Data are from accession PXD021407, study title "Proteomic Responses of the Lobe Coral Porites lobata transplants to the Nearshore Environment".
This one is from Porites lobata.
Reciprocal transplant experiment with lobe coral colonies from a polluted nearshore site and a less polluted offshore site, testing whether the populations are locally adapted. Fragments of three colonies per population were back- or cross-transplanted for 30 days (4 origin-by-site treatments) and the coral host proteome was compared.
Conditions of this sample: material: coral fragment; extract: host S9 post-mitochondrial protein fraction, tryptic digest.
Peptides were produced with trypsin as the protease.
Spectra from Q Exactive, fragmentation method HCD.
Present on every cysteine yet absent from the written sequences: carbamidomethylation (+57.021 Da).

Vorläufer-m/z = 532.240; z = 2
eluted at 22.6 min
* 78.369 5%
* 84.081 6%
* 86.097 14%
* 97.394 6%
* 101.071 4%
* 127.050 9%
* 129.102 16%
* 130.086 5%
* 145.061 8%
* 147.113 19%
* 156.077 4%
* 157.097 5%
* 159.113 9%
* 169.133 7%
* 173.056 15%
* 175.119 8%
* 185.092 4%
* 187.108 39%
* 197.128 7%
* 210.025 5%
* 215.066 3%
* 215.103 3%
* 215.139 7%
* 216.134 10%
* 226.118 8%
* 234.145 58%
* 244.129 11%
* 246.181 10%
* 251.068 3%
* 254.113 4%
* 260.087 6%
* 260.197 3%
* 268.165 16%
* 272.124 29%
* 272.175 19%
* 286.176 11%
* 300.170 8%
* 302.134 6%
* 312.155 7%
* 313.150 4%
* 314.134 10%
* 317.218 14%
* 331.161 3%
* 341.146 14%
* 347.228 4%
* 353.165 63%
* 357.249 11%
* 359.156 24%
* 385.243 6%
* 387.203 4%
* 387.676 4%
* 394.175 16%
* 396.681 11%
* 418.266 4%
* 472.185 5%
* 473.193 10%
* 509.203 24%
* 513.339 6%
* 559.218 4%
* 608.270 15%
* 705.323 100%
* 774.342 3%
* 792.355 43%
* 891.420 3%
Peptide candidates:
- GDVSPVDCSK [near certain, 99%]
Modified residues: only the fixed ones; Theoretical neutral mass: 1062.4652 Da; Explained intensity: 73%; Protein match: Uncharacterized protein (PLOB_00033633, A0ABN8P0M1); Residues: 1224-1233; Organism: Porites lobata; Measured neutral mass: 1062.465 Da; Order not shown by the fragments: G1-D2
Ion assignments:
84.081  immonium K-NH3
129.102  y1-H2O
130.086  y1-NH3
145.061  a2
147.113  y1
157.097  int SP-CO
159.113  int VS-CO
169.133  int PV-CO
173.056  b2
185.092  int SP
187.108  int VS
197.128  int PV
215.103  int DV
216.134  y2-H2O
234.145  y2
244.129  a3
254.113  b3-H2O
272.124  b3
302.134  int DVS
312.155  int PVD
331.161  a4
341.146  b4-H2O
353.165  y6 2+
359.156  b4
387.676  y7-H2O 2+
394.175  y3
396.681  y7 2+
472.185  int PVDC
509.203  y4
559.218  int PVDCS
608.270  y5
705.323  y6
774.342  y7-H2O
792.355  y7
891.420  y8